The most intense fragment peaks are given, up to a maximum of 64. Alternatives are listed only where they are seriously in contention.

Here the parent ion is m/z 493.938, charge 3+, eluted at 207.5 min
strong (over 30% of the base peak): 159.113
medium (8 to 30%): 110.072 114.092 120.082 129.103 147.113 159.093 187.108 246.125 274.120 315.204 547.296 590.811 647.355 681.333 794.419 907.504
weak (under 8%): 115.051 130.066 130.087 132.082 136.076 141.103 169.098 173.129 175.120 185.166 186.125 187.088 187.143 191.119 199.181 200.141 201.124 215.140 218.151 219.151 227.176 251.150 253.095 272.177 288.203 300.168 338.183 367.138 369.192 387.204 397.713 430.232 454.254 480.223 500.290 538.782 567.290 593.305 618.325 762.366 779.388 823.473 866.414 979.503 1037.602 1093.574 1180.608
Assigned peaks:
147.11,y_1 +K
218.15,y_2 +A
315.20,y_3 +P
430.23,y_4 +D
567.29,y_5 +H
681.33,y_6 +N
794.42,y_7 +L
397.71,y_7 2+
907.50,y_8 +L
454.25,y_8 2+
1093.57,y_9 +W
547.30,y_9 2+
1180.61,y_10 +S
590.81,y_10 2+
647.36,y_11 2+ +I
187.11,b_2 +SV
129.10,y_1-H2O
130.09,y_1-NH3
200.14,y_2-H2O
201.12,y_2-NH3
538.78,y_9-NH3 2+
169.10,b_2-H2O
159.11,a_2
199.18,internal LL-CO
227.18,internal LL
246.13,internal SW-CO
253.10,internal HD
274.12,internal SW
367.14,internal NHD
369.19,internal ISW-H2O
387.20,internal ISW
480.22,internal LNHD
500.29,internal ISWL
110.07,H immonium
159.09,W immonium
Top hit: SVISWLLNHDPAK
How sure: 0.99
Other candidates: nothing close
Modifications: none | Elemental formula: C68H106N18O19 | Matched intensity: 77% | Bonds covered: 11 of 12 | Species: Homo sapiens | Measured neutral mass: 1478.792 Da | Stretches of unproven order: S1-V2

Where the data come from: Sample: Homo sapiens. Conditions of this sample: material: cells; extract: HLA class I bound peptides (immunoprecipitation); fraction: SCX fraction 3. The method of fragmentation was HCD.